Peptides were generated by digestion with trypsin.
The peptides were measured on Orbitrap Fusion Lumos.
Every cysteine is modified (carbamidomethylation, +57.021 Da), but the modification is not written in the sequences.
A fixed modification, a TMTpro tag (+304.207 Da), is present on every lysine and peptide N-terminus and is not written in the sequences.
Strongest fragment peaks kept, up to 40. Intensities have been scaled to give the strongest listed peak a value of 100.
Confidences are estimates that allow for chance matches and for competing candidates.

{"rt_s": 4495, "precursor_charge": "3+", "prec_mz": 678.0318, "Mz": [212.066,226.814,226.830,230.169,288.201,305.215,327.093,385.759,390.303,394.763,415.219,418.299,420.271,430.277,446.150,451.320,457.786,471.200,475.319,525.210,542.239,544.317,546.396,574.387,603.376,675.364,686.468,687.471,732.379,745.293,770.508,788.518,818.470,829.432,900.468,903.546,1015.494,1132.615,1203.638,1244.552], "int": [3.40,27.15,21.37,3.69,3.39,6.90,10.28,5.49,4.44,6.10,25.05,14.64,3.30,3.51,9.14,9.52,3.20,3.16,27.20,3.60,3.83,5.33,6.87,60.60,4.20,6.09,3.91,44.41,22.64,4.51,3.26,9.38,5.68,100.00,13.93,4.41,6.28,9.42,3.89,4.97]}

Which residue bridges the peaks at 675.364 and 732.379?
Gap: 57.015 | Match: glycine (G) | Residue mass: 57.021

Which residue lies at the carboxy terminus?
Arginine (R).

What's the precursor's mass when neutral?
Result 2031.074 Da; calc: (m/z − 1.00728) × 3.

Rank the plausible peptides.
IGVLTS(+27.99)GGDAPGMNAAIR
Certainty: 0.90

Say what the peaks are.
288.201 y(2); 305.215 intact tag; 390.303 a(1); 415.219 y(8)^2; 418.299 b(1); 430.277 y(4); 471.200 int PGMNA; 475.319 b(2); 542.239 int PGMNAA; 544.317 y(5); 546.396 a(3); 574.387 b(3); 675.364 y(6); 687.471 b(4); 732.379 y(7); 770.508 b(5)-H2O; 788.518 b(5); 829.432 y(8); 900.468 y(9); 903.546 b(6); 1015.494 y(10); 1132.615 b(9); 1203.638 b(10); 1244.552 y(13)

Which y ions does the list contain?
y2, y4, y5, y6, y7, y8, y9, y10 and y13.

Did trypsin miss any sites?
Count: 0.

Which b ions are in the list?
b1, b2, b3, b4, b5, b6, b9 and b10.